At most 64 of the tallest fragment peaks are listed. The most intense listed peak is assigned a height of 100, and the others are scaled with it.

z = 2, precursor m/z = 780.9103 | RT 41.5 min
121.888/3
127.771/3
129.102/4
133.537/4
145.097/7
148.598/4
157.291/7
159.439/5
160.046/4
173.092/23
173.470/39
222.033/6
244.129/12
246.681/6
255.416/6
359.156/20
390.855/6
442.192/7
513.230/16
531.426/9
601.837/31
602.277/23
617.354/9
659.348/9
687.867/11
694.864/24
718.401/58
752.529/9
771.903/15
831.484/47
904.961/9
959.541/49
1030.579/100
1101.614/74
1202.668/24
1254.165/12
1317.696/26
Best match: TAADTAAQITQRKW [confident]
Molecular formula: C67H109N21O22 | Precursor error: +0.3 ppm | Explained intensity: 80% | Bonds covered: 9 of 13 | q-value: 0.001 | Source protein: HLA class I histocompatibility antigen, B alpha chain (HLA-B, P01889) | Measured neutral mass: 1559.806 Da
Fragment annotation:
617.35: y4
718.40: y5 +T
831.48: y6 +I
959.54: y7 +Q
1030.58: y8 +A
1101.61: y9 +A
1202.67: y10 +T
601.84: y10 2+
1317.70: y11 +D
659.35: y11 2+
694.86: y12 2+ +A
173.09: b2 +TA
244.13: b3 +A
359.16: b4 +D
602.28: b7 +TAA
442.19: b5-H2O
513.23: b6-H2O
145.10: a2
771.90: parent-H2O 2+

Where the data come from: This sample is of Homo sapiens origin. Recorded for this sample: material: B lymphoblastoid cells (EBV-transformed), HLA-DQ8 immunopurified peptides; extract: anti-HLA-DQ immunoaffinity, acid elution. Protease: none. Data were collected on Orbitrap Fusion.